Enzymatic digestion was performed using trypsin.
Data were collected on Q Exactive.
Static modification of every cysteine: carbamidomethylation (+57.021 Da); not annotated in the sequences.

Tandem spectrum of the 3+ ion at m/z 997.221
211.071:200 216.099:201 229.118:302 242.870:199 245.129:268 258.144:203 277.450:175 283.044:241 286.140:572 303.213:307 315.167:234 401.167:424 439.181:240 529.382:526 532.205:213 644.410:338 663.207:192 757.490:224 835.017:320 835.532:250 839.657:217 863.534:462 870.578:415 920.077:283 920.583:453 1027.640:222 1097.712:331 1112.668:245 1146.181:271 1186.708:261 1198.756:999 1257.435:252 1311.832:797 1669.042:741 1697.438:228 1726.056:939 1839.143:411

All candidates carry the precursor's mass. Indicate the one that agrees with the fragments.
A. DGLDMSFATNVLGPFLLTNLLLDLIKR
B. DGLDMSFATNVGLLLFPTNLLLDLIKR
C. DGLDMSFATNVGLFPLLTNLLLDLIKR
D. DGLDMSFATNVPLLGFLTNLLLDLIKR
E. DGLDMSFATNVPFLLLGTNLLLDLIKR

A (DGLDMSFATNVLGPFLLTNLLLDLIKR). Matched b and y ion counts: 18 for A, 15 for B, 16 for C, 14 for D and 13 for E.

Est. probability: 99%
Peak annotations: int. TN at 216.099, int. LD at 229.118, int. PF at 245.129, a(3) at 258.144, b(3) at 286.140, y(2) at 303.213, int. TNV at 315.167, b(4) at 401.167, y(4) at 529.382, b(5) at 532.205, y(5) at 644.410, y(6) at 757.490, y(14)²⁺ at 835.017, y(15)²⁺ at 863.534, y(7) at 870.578, y(16)²⁺ at 920.077, y(16)²⁺ 13C at 920.583, y(9) at 1097.712, y(20)²⁺ at 1112.668, y(10) at 1198.756, y(11) at 1311.832, y(14) at 1669.042, y(15) at 1726.056, y(16) at 1839.143